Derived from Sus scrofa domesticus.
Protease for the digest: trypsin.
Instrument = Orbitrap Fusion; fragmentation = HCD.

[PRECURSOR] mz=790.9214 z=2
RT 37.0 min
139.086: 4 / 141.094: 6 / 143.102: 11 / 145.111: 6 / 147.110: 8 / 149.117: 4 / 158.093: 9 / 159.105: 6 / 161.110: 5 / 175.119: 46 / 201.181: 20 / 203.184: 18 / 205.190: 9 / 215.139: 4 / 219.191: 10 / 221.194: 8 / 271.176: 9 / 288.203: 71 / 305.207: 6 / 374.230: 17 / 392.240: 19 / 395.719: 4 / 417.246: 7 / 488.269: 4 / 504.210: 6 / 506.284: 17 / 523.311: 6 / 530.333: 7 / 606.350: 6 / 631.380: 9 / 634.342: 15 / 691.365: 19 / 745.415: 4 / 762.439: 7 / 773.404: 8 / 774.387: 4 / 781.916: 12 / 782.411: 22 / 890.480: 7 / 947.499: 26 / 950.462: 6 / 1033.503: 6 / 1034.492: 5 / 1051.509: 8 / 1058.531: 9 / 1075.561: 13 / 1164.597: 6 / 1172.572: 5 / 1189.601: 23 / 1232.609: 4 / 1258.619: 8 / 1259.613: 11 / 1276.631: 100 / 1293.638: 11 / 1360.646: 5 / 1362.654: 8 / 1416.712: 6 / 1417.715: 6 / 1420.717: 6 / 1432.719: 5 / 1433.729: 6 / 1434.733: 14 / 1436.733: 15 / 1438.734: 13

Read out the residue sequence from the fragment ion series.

Precursor record: m/z 790.9214 | charge 2+ | neutral mass 1579.828 Da.

The y series is read from the C-terminus and starts from water plus a proton (19.018):
y1 175.119: +156.101 = R
y2 288.203: +113.084 = L/I
y3 417.246: +129.043 = E
y4 530.333: +113.087 = L/I
y5 631.380: +101.047 = T
y7 890.480: +259.100 = a gap consistent with C(+57.02) + V, or M + Q
y8 947.499: +57.019 = G
y9 1075.561: +128.062 = Q
y10 1189.601: +114.040 = N
Difference between MH+ and the last y ion: 391.23 = S with the terminal +304.21

b ions: N-terminus first, starting mass one proton (1.007):
b1 392.240: +391.233 = S with the terminal +304.21
b2 506.284: +114.044 = N
b3 634.342: +128.058 = Q
b4 691.365: +57.023 = G
b6 950.462: +259.097 = a gap consistent with C(+57.02) + V, or M + Q
b7 1051.509: +101.047 = T
b8 1164.597: +113.088 = L/I
b9 1293.638: +129.041 = E
Last b ion to whole peptide (MH+, less water): 269.19 = a gap consistent with L/I + R

The steps fix [iTRAQ8plex]-SNQG[259.097 Da]TLELR, where a mass stands for residues that they leave open. I and L are not distinguished.

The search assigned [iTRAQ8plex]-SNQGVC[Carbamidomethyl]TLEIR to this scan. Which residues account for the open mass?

- VC[Carbamidomethyl]: calculated 259.099, observed 259.097
The whole peptide comes to 1579.829 Da, against 1579.828 measured.

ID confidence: 99%
Identified fragments: y_1-17 at 158.09, y_1 at 175.12, int(TL) at 215.14, y_2-17 at 271.18, y_2 at 288.20, b_1 at 392.24, y_3 at 417.25, b_2-18 at 488.27, int(C[Carbamidomethyl]TLE) at 504.21, b_2 at 506.28, y_4 at 530.33, a_3 at 606.35, y_5 at 631.38, b_3 at 634.34, b_4 at 691.37, b_5-17 at 773.40, y_6-17 at 774.39, p-18^2 at 781.92, p-17^2 at 782.41, y_7 at 890.48, y_8 at 947.50, b_6 at 950.46, b_7-18 at 1033.50, b_7-17 at 1034.49, b_7 at 1051.51, y_9-17 at 1058.53, y_9 at 1075.56, b_8 at 1164.60, y_10-17 at 1172.57, y_10 at 1189.60, b_9-17 at 1276.63, b_9 at 1293.64